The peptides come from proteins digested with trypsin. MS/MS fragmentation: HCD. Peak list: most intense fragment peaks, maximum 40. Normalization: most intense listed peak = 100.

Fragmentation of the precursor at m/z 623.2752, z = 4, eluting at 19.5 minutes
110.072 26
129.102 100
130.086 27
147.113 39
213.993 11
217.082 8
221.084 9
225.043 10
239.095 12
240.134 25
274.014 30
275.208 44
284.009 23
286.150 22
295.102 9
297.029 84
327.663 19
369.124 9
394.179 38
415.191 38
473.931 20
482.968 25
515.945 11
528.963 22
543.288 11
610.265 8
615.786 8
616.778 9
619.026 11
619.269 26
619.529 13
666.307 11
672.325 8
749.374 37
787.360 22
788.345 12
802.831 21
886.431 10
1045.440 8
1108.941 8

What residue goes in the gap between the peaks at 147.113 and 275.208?
Subtraction gives 128.095, which matches the residue mass of lysine (K) (128.095).

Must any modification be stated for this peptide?
Nope.

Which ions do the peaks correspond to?
110.072,imm. H
129.102,y1-H2O
130.086,y1-NH3
147.113,y1
217.082,int. SE
275.208,y2
286.150,b2
327.663,b5-H2O^2
394.179,b6^2
415.191,b3
543.288,b4
610.265,b16^3
615.786,y11^2
619.026,p-NH3^4
666.307,y12^2
672.325,b5
749.374,y6
787.360,b6
802.831,b14^2
886.431,y7
1045.440,b8

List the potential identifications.
REEKEDEENTSAADHSEEEKK
Confidence: confident

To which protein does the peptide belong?
Transcription factor E2-alpha (TCF3, P15923), residues 499 to 519.

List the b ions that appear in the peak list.
b2, b3, b4, b5, b6, b8, b14 and b16.